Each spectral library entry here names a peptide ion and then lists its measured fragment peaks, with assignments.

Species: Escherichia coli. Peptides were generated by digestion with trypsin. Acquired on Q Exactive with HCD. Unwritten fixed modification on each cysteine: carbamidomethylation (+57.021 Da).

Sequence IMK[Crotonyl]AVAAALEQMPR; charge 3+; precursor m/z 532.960
{101.0714, 0.14} imm Q,
{102.0554, 0.16} imm E,
{103.0546, 0.06},
{104.0531, 0.08} imm M,
{110.0714, 0.10},
{115.0868, 0.08},
{120.0810, 0.77},
{127.0504, 0.09},
{129.0660, 0.06},
{129.1024, 0.14},
{130.0653, 0.13},
{130.0863, 0.07},
{133.0863, 0.10},
{136.0757, 0.14},
{140.1437, 0.10},
{143.1179, 0.07},
{147.1131, 0.10},
{152.1071, 1.00},
{155.0452, 0.07},
{157.1337, 0.18},
{158.0922, 0.06} y1-NH3,
{159.0916, 0.16},
{169.1335, 0.20},
{171.1129, 0.06},
{172.0717, 0.16},
{173.1284, 0.11},
{175.1190, 0.31} y1,
{185.1287, 0.14},
{185.1648, 0.13},
{199.1810, 0.07},
{201.1237, 0.11},
{204.1334, 0.08},
{213.1598, 0.12},
{215.1388, 0.09},
{217.1365, 0.06} a2,
{226.1183, 0.06},
{229.1183, 0.05},
{240.0975, 0.11},
{242.1498, 0.08} AVA internal,
{243.1317, 0.09},
{244.0920, 0.06},
{249.0975, 0.05},
{255.1449, 0.25} y2-NH3,
{268.1649, 0.10},
{272.1717, 0.48} y2,
{277.1406, 0.09},
{278.1442, 0.11},
{284.1970, 0.05},
{301.1870, 0.49},
{313.1882, 0.06} AVAA internal,
{322.1520, 0.05},
{328.1686, 0.09},
{341.7017, 0.06} b6²⁺,
{355.2340, 0.05},
{365.1920, 0.12},
{367.2341, 0.12} K[Crotonyl]AV internal,
{373.2204, 0.19},
{377.2199, 0.06} b7²⁺,
{399.2073, 0.13} MK[Crotonyl]A internal,
{403.2121, 0.26} y3,
{411.2360, 0.08},
{412.2168, 0.12},
{430.2618, 0.05},
{441.2534, 0.15} b3,
{498.2720, 0.08} MK[Crotonyl]AV internal,
{512.2911, 0.14} b4,
{513.2546, 0.06},
{514.2435, 0.12} y4-NH3,
{531.2698, 0.60} y4,
{542.3320, 0.07},
{545.2936, 0.06},
{569.3122, 0.08},
{583.3250, 0.09},
{611.3620, 0.12} b5,
{616.3276, 0.10},
{640.3441, 0.10},
{642.3025, 0.13} y5-H2O,
{643.2962, 0.08},
{654.3682, 0.10},
{655.4242, 0.06},
{660.3135, 0.83} y5,
{682.3952, 0.24} b6,
{708.4030, 0.06},
{711.3845, 0.06},
{716.3852, 0.06},
{725.4111, 0.07},
{726.4523, 0.09},
{743.3066, 0.11},
{748.4282, 0.11},
{753.4323, 0.18} b7,
{763.4024, 0.10},
{771.3063, 0.10},
{773.3988, 0.41} y6,
{824.4689, 0.10} b8,
{842.3750, 0.07},
{844.4330, 0.20} y7,
{847.5031, 0.06},
{870.3740, 0.06},
{915.4701, 0.07} y8,
{941.4038, 0.07}
Chance of being right: 0.90